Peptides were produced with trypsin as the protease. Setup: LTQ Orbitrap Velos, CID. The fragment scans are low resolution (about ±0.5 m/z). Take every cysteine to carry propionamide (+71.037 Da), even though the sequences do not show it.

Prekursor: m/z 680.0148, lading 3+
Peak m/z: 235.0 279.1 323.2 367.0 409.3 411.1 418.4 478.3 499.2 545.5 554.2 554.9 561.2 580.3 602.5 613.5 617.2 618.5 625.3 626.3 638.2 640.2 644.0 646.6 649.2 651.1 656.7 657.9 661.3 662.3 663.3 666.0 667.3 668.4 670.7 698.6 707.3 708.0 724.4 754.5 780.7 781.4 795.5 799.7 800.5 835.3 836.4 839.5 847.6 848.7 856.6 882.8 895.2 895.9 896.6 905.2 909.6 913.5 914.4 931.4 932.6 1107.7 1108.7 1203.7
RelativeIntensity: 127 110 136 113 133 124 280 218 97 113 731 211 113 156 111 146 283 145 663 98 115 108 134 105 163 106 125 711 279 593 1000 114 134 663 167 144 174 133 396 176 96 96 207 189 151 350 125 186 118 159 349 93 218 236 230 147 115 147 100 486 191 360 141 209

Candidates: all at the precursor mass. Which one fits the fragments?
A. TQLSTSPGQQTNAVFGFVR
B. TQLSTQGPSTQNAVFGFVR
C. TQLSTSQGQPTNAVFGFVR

Option C, TQLSTSQGQPTNAVFGFVR. Matched b and y ions per candidate: 10 for A, 10 for B and 13 for C.

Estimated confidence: 0.99
Peak annotations: y4+ (478.3), y5+ (625.3), y6+ (724.4), y7+ (795.5), y8+ (909.6), y10+ (1107.7), y10++ (554.2), y11++ (618.5), y14++ (754.5), y16++ (848.7), y17++ (905.2), b9+ (931.4), b13++ (657.9), b17++ (882.8), b9-H2O+ (913.5), b12-H2O++ (613.5), b14-H2O++ (698.6), y5+ 13C (626.3), b9-H2O+ 13C (914.4), y10+ 13C (1108.7)